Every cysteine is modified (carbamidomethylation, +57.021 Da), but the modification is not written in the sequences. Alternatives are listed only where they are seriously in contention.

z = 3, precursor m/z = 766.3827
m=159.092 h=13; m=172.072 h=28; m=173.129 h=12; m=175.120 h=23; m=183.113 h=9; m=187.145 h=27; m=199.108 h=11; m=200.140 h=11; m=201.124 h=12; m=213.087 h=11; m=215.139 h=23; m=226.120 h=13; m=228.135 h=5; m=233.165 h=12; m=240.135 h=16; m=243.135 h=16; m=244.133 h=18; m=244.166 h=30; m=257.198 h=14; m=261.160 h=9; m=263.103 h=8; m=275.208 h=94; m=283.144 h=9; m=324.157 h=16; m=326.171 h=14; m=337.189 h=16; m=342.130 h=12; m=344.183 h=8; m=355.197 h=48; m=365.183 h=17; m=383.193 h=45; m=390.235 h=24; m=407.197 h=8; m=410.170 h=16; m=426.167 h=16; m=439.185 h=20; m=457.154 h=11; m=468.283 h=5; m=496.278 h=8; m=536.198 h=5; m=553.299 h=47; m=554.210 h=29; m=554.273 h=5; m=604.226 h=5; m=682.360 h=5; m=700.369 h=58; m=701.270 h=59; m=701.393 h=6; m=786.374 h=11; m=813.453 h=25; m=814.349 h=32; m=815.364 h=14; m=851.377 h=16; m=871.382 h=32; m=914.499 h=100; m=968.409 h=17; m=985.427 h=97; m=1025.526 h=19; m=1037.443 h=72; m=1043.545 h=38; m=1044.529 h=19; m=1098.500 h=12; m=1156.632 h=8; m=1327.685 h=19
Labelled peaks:
- y2-H2O, 257.198
- y2, 275.208
- int PPE, 324.157
- int LET-H2O, 326.171
- int PED, 342.130
- int LET, 344.183
- y3, 390.235
- int YDK, 407.197
- int FYD, 426.167
- int PPED, 439.185
- int PEDD, 457.154
- y4, 553.299
- int PPEDD, 554.210
- int PEDDF, 604.226
- y5-H2O, 682.360
- y5, 700.369
- y6, 813.453
- y7, 914.499
- y8-H2O, 1025.526
- y8, 1043.545
- y9, 1156.632
- y11, 1327.685
Interpretation: GVPPEDDFLGNLETLFYDKK
ID confidence: fairly confident
Modified residues: none
Calculated mass: 2296.1263 Da
Precursor mass error: -0.0 ppm
From protein: beta-glucosidase (SMACR_02293, A0A8S8ZHS7)
Position in protein: 318-337
Organism: Sordaria macrospora
Measured neutral mass: 2296.126 Da

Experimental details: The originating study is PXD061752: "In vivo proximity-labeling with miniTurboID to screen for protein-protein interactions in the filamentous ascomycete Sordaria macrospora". The analysed material came from Sordaria macrospora. Conditions of this sample: material: mycelium, biotin affinity-enriched proteins; medium: Biomalt maize medium. Enzyme: trypsin. Spectra from Q Exactive HF. Peaks come from MaxQuant's processed lists, in which most multiply charged fragments are given as 1+.